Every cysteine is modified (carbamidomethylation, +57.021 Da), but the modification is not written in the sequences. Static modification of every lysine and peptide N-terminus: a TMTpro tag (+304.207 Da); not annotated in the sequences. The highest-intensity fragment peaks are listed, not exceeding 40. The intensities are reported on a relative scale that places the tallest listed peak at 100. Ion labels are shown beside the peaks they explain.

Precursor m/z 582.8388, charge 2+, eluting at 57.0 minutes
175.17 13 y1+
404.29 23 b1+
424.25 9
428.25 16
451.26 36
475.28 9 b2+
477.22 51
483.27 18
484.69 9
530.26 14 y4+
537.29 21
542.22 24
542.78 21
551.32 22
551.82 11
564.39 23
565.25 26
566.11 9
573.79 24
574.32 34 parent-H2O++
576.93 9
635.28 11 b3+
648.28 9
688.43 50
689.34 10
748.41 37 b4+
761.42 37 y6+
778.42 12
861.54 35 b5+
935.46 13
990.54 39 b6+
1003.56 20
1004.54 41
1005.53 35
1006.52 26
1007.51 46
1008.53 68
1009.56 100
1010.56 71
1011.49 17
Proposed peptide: VACLLER (very strong)
Modifications: only the fixed ones
Elemental formula: C44[13C]7H90N12[15N]2O14S
Calculated monoisotopic mass: 1163.6657 Da
Explained intensity: 23%
Bonds covered: 6 of 6
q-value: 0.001
Source protein: Integrator complex assembly factor BRAT1 (BRAT1, Q6PJG6)
Neutral mass: 1163.663 Da
Order not shown by the fragments: none

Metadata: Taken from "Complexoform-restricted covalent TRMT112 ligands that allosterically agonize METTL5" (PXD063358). The sample comes from Homo sapiens. Chemical proteomic (activity-based protein profiling) study of bicyclopyrrolidine acrylamide stereoprobes to find proteins they engage stereoselectively in human cancer cells, leading to a TRMT112 ligand that acts only in the METTL5 complex. These runs are fractions of one TMT multiplex from protein-directed ABPP in Ramos cells pretreated with non-alkyne competitors or DMSO and then with stereomatched alkyne probes. Digested with trypsin. The experiment used CID for fragmentation. Expect fragment mass errors of up to 0.5 m/z.